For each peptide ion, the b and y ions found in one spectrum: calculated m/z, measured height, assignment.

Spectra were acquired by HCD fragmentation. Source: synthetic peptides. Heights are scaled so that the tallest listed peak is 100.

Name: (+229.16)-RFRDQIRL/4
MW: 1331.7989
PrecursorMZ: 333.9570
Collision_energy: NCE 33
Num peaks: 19
132.102 8 y1
193.639 17 b1^2
230.485 11 b3^3
267.173 7 b2^2
268.827 96 b4^3
288.203 100 y2
311.514 11 b5^3
345.224 20 b3^2
349.208 7 b6^3
400.741 3 y6^2
401.242 4 b7^3
401.287 27 y3
402.738 35 b4^2
466.767 6 b5^2
474.275 16 y7^2
523.309 10 b6^2
529.346 28 y4
533.340 4 b2
644.373 7 y5

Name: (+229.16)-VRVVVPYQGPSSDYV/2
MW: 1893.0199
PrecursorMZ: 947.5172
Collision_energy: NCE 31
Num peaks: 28
281.150 8 y2
329.239 3 b1
483.209 1 y4
485.340 3 b2
521.834 3 b7^2
584.408 2 b3
585.863 12 b8^2
614.374 13 b9^2
662.901 2 b10^2
667.293 11 y6
683.477 12 b4
706.417 10 b11^2
724.315 14 y7
749.933 7 b12^2
782.545 57 b5
807.446 100 b13^2
852.373 4 y8
879.598 1 b6
888.978 21 b14^2
1042.661 11 b7
1112.490 16 y10
1170.720 23 b8
1211.558 2 y11
1227.741 13 b9
1411.826 2 b11
1498.858 1 b12
1565.796 1 y14
1613.885 2 b13

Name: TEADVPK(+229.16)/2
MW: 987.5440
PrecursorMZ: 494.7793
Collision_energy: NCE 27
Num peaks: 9
231.098 21 b2
302.135 7 b3
376.276 3 y1
417.162 19 b4
473.328 100 y2
516.230 11 b5
572.397 7 y3
687.424 7 y4
758.461 13 y5

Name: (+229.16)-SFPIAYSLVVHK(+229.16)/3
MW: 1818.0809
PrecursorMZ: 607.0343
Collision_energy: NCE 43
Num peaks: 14
257.171 63 y2^2
306.705 8 y3^2
317.202 19 b1
376.276 100 y1
464.271 88 b2
513.335 100 y2
561.323 11 b3
612.403 51 y3
674.407 79 b4
711.471 18 y4
745.445 96 b5
908.508 16 b6
995.540 28 b7
1108.624 5 b8

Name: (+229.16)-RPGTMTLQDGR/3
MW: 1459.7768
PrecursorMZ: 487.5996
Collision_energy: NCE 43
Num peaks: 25
175.119 14 y1
193.639 3 b1^2
232.140 100 y2
238.117 2 y4^2
270.676 2 b3^2
321.200 4 b4^2
347.167 10 y3
386.271 6 b1
386.720 4 b5^2
437.244 21 b6^2
475.226 15 y4
493.786 10 b7^2
538.264 1 y10^2
557.816 5 b8^2
588.310 14 y5
615.329 9 b9^2
641.393 2 b4
643.840 2 b10^2
689.358 13 y6
772.434 1 b5
820.398 3 y7
873.481 4 b6
978.467 2 y9
986.565 2 b7
1075.520 5 y10

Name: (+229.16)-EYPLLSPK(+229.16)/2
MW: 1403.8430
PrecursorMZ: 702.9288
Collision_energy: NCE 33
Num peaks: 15
359.213 87 b1
376.276 21 y1
442.294 2 y6^2
473.328 100 y2
522.276 94 b2
523.826 9 y7^2
560.361 55 y3
619.329 9 b3
673.445 23 y4
732.413 23 b4
786.529 6 y5
845.497 26 b5
883.581 66 y6
932.529 28 b6
1046.645 17 y7

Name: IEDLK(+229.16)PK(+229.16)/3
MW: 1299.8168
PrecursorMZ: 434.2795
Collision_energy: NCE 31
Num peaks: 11
237.168 7 y2^2
243.134 21 b2
358.161 16 b3
376.276 16 y1
414.755 2 b5^2
415.797 19 y3^2
472.339 30 y4^2
473.328 100 y2
529.852 68 y5^2
594.374 48 y6^2
828.503 2 b5